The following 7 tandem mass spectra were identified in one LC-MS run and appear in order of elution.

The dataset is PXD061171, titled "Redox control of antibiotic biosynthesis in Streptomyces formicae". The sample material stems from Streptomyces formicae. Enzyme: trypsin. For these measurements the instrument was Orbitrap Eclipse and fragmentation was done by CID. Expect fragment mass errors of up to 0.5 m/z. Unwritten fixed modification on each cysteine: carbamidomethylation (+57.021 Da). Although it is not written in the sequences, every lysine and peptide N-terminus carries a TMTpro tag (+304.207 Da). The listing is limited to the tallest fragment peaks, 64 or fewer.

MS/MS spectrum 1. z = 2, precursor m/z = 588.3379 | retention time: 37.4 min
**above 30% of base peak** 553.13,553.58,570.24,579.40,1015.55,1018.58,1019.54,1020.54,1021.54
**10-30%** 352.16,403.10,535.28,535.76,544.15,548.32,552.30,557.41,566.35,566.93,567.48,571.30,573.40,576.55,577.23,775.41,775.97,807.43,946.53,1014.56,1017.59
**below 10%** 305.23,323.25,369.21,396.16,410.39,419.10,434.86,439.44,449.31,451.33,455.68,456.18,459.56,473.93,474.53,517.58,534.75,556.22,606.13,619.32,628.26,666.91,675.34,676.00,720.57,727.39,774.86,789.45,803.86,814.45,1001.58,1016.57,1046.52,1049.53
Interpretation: GSVATSPPR (99%)
Bond coverage: 7 of 8; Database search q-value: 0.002; Protein's organism: Streptomyces formicae; Residues whose order the peaks leave open: none
Peaks accounted for: y3 at 369.21; y4 at 456.18; y5 at 557.41; y6 at 628.26; y7 at 727.39; y8 at 814.45; b2 at 449.31; b3 at 548.32; b4 at 619.32; b5 at 720.57; b6 at 807.43; b8 at 1001.58; y3-NH3 at 352.16; b6-H2O at 789.45; precursor-H2O^2 at 579.40

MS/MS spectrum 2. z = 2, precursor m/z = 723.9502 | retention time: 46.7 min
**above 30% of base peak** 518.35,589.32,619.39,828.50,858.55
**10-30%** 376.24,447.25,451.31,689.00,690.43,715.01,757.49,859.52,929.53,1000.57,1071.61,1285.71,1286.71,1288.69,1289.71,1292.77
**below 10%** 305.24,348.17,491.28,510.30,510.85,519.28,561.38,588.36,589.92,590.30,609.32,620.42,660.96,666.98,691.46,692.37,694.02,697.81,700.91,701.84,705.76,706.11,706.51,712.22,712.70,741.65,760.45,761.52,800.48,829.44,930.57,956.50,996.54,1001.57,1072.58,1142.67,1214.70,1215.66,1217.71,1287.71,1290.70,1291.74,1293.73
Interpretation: AAAAPAAPAK (99%)
Bond coverage: 8 of 9; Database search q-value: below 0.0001; Residues whose order the peaks leave open: P8-A9
Peaks accounted for: y1 at 451.31; y3 at 619.39; y4 at 690.43; y5 at 761.52; y6 at 858.55; y7 at 929.53; y8 at 1000.57; y9 at 1071.61; b1 at 376.24; b2 at 447.25; b3 at 518.35; b4 at 589.32; b6 at 757.49; b7 at 828.50; b9 at 996.54; a1 at 348.17; a4 at 561.38; a7 at 800.48; precursor-H2O^2 at 715.01; b3 M+1 at 519.28; y3 M+1 at 620.42; y4 M+1 at 691.46; b7 M+1 at 829.44; y6 M+1 at 859.52; y7 M+1 at 930.57; y8 M+1 at 1001.57; y9 M+1 at 1072.58

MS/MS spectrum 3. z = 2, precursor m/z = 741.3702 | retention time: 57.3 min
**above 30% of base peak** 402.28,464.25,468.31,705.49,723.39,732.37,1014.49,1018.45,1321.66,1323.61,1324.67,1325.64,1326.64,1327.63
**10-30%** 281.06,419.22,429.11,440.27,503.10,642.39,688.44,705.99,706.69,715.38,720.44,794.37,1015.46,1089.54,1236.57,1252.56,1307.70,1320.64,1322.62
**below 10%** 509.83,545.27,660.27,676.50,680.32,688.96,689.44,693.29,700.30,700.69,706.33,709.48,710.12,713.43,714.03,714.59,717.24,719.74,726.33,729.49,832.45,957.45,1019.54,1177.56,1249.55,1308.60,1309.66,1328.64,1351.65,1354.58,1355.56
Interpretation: YGYGSGEAFAR (99%)
Bond coverage: 8 of 10; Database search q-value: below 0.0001; Protein's organism: Streptomyces formicae; Residues whose order the peaks leave open: G4-S5, G6-E7
Peaks accounted for: y4 at 464.25; y8 at 794.37; y9 at 957.45; y10 at 1014.49; b1 at 468.31; b3 at 688.44; b5 at 832.45; b7 at 1018.45; b8 at 1089.54; b9 at 1236.57; b10 at 1307.70; y7-NH3 at 720.44; a1 at 440.27; a3 at 660.27; precursor-H2O^2 at 732.37; y10 M+1 at 1015.46; b7 M+1 at 1019.54; b10 M+1 at 1308.60

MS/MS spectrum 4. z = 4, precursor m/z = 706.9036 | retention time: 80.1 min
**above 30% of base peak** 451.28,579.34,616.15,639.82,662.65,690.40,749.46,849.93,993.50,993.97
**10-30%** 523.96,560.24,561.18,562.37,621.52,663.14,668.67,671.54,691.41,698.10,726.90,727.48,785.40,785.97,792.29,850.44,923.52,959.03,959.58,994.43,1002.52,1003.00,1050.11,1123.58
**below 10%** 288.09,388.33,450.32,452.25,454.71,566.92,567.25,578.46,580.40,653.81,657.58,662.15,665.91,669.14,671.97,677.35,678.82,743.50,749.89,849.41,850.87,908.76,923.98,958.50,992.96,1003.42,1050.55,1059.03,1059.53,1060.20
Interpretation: IKVDYENVEFASIEQK (99%)
Bond coverage: 9 of 15; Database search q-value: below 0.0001; Protein's organism: Streptomyces formicae; Residues whose order the peaks leave open: I1-E6, N7-V8
Peaks accounted for: y1 at 451.28; y2 at 579.34; y5^2 at 454.71; b6^2 at 678.82; b8^2 at 785.40; b9^2 at 849.93; b10^2 at 923.52; b11^2 at 959.03; b12^2 at 1002.52; b13^2 at 1059.03; b14^2 at 1123.58; y2-NH3 at 562.37; y3-H2O at 690.40; b12-H2O^2 at 993.50; b13-H2O^2 at 1050.11; y1 M+1 at 452.25; y2 M+1 at 580.40

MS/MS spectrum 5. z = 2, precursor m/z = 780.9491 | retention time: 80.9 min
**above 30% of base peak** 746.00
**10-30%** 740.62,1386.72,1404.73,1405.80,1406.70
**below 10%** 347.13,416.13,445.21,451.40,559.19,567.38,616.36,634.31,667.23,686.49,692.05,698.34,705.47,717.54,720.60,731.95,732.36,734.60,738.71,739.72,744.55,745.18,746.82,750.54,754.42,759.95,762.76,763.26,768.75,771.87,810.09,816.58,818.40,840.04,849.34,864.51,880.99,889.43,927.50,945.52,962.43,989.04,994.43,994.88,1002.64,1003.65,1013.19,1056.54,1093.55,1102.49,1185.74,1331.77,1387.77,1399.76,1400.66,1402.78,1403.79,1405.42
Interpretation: AEEALAIGLVDR (90%)
Bond coverage: 8 of 11; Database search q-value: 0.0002; Protein's organism: Streptomyces formicae; Residues whose order the peaks leave open: G8-D11
Peaks accounted for: y5 at 559.19; y9 at 927.50; y10 at 1056.54; y11 at 1185.74; b3 at 634.31; b4 at 705.47; b5 at 818.40; b6 at 889.43; b7 at 1002.64; b11 at 1386.72; precursor-H2O^2 at 771.87; b7 M+1 at 1003.65; b11 M+1 at 1387.77

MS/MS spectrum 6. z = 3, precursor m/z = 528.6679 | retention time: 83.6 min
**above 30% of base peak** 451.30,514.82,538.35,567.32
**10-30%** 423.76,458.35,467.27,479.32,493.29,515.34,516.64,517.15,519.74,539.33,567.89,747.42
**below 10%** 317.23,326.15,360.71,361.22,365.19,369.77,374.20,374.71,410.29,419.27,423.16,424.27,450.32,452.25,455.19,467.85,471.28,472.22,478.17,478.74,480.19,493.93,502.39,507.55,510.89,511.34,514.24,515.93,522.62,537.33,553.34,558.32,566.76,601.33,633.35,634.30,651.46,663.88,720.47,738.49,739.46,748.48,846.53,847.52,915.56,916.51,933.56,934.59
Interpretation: IDTIVSLSK (99%)
Bond coverage: 5 of 8; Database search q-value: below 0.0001; Protein's organism: Streptomyces formicae; Residues whose order the peaks leave open: I1-I4
Peaks accounted for: y1 at 451.30; y2 at 538.35; y3 at 651.46; y4 at 738.49; y4^2 at 369.77; y5^2 at 419.27; b4 at 747.42; b4^2 at 374.20; b5 at 846.53; b5^2 at 423.76; b6 at 933.56; b8^2 at 567.32; y4-H2O at 720.47; b2-H2O at 515.34; b6-H2O at 915.56; b6-H2O^2 at 458.35; b7-H2O^2 at 514.82; y1 M+1 at 452.25; y2 M+1 at 539.33; y4 M+1 at 739.46; b4 M+1 at 748.48; b5 M+1 at 847.52; b6-H2O M+1 at 916.51; b6 M+1 at 934.59

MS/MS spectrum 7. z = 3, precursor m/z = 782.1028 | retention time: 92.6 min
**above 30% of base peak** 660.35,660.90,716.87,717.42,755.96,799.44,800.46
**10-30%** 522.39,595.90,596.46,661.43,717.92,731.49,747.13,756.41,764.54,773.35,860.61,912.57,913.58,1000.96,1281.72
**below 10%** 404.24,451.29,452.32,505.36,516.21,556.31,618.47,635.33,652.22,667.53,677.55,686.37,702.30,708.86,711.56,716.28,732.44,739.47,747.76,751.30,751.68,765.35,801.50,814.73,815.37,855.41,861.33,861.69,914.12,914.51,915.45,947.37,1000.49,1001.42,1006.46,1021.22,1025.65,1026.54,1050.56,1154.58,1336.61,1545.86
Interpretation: VTIIESGDAELLPGELVER (99%)
Bond coverage: 12 of 18; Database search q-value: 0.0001; Protein's organism: Streptomyces formicae; Residues whose order the peaks leave open: S6-A9, G14-E15, L16-V17, E18-R19
Peaks accounted for: y4 at 516.21; y6 at 702.30; y7 at 799.44; y8 at 912.57; y9 at 1025.65; y10 at 1154.58; b1 at 404.24; b2 at 505.36; b3 at 618.47; b4 at 731.49; b5 at 860.61; b9^2 at 595.90; b10^2 at 660.35; b11^2 at 716.87; b12 at 1545.86; b12^2 at 773.35; b17^2 at 1021.22; b12-H2O^2 at 764.54; b4 M+1 at 732.44; y7 M+1 at 800.46; y9 M+1 at 1026.54